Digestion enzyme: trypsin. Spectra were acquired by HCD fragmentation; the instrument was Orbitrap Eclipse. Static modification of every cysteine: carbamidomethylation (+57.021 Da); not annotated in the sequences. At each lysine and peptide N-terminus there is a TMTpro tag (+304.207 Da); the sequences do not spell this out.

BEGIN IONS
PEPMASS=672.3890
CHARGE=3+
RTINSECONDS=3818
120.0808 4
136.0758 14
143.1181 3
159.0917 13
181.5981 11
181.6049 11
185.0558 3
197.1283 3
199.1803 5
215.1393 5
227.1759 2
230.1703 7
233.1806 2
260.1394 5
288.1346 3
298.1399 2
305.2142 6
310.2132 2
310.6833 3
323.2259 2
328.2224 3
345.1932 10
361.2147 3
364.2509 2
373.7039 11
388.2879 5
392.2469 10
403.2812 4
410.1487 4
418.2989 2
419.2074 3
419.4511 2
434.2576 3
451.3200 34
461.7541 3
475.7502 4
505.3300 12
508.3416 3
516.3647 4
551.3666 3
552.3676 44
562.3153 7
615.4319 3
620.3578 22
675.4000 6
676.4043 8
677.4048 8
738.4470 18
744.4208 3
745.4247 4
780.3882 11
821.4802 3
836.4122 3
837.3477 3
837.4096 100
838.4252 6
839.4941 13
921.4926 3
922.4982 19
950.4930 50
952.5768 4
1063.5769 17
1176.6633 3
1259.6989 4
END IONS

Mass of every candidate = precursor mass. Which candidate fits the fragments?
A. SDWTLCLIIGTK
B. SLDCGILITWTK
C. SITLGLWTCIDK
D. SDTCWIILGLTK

Answer: B
b and y ions matched in the spectrum: 3 for A, 13 for B, 3 for C and 3 for D.

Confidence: almost certain, 99%
Peak identities:
ion	m/z
y1	451.3200
y2	552.3676
y3	738.4470
y4	839.4941
y5	952.5768
b1	392.2469
b2	505.3300
b3	620.3578
b4	780.3882
b5	837.4096
b6	950.4930
b7	1063.5769
b8	1176.6633
y3-NH3 2+	361.2147
y4-H2O	821.4802
b9-H2O	1259.6989
a1	364.2509
a6	922.4982
internal IT-H2O	197.1283
internal IL-CO	199.1803
internal IT	215.1393
internal IL	227.1759
internal TW-CO	260.1394
internal TW	288.1346
internal LIT-H2O	310.2132
internal LIT	328.2224
immonium W	159.0917
whole tag	305.2142